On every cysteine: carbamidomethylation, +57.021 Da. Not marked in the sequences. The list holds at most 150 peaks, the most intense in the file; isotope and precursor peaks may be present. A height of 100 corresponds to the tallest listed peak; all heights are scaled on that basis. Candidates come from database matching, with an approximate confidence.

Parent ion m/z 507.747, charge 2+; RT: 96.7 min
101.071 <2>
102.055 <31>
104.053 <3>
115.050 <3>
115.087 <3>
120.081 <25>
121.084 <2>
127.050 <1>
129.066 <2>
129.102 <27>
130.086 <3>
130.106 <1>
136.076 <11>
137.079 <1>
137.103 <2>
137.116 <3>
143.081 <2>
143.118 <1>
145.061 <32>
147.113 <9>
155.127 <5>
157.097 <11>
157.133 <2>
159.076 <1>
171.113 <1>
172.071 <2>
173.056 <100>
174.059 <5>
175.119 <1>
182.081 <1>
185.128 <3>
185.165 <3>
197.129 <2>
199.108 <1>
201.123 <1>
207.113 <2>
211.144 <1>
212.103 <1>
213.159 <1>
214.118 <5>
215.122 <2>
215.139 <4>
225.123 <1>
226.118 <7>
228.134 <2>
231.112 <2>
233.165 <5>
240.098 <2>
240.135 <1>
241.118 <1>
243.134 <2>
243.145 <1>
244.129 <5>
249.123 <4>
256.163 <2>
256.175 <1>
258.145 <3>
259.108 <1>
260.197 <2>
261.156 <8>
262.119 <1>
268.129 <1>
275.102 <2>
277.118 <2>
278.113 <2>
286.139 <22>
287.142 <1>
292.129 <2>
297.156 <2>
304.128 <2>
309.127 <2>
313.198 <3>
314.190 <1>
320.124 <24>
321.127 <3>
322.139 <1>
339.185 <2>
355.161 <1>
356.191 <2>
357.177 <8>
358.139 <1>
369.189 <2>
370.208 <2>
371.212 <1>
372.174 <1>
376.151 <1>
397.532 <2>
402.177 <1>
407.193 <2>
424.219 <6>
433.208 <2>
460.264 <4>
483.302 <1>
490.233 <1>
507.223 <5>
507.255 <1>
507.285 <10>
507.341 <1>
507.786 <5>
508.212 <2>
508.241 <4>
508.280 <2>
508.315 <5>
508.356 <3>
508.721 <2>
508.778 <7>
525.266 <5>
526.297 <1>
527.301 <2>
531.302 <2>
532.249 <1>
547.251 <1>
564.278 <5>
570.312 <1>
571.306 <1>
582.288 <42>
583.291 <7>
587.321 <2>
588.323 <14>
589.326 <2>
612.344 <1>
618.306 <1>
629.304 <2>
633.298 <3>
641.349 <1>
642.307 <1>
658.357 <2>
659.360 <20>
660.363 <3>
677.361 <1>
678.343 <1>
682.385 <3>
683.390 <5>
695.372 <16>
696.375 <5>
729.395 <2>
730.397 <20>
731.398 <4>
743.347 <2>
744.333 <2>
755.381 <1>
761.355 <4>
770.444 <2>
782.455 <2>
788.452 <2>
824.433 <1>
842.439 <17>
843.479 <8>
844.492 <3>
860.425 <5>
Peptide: [Carbamyl]-EFLGTYNK, 0.99
Mods: carbamylation on the N-terminus | Monoisotopic mass: 1013.4818 Da | Explained intensity: 55% | From protein: Mitochondrial import inner membrane translocase subunit Tim9 (TIMM9, Q9Y5J7) | Location: 16-23 | Precursor neutral mass: 1013.479 Da
Labelled peaks:
102.055 E immonium
120.081 F immonium
121.084 F immonium 13C
129.102 y1-H2O
130.086 y1-NH3
130.106 y1-H2O 13C
136.076 Y immonium
137.079 Y immonium 13C
143.118 internal-LG-CO
145.061 a1
147.113 y1
159.076 internal-GT
171.113 internal-LG
173.056 b1
174.059 b1 13C
243.145 y2-H2O
244.129 y2-NH3
261.156 y2
278.113 internal-YN
292.129 a2
304.128 internal-GTY-H2O
320.124 b2
321.127 b2 13C
322.139 internal-GTY
339.185 y6-H2O++
407.193 y3-NH3
424.219 y3
433.208 b3
490.233 b4
507.255 y4-H2O
525.266 y4
564.278 y5-H2O
582.288 y5
583.291 y5 13C
677.361 y6-H2O
678.343 y6-NH3
695.372 y6
696.375 y6 13C
824.433 y7-H2O
842.439 y7

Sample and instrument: The sample analysed here came from Homo sapiens. The sample: material: cells; strain: 143B.TK- and its rho0 derivative (mixed); method: SILAC labelling, Q Exactive; silac mix: rho0 cells versus parental 143B.TK- cells. Protease for the digest: trypsin. Fragmentation technique: HCD.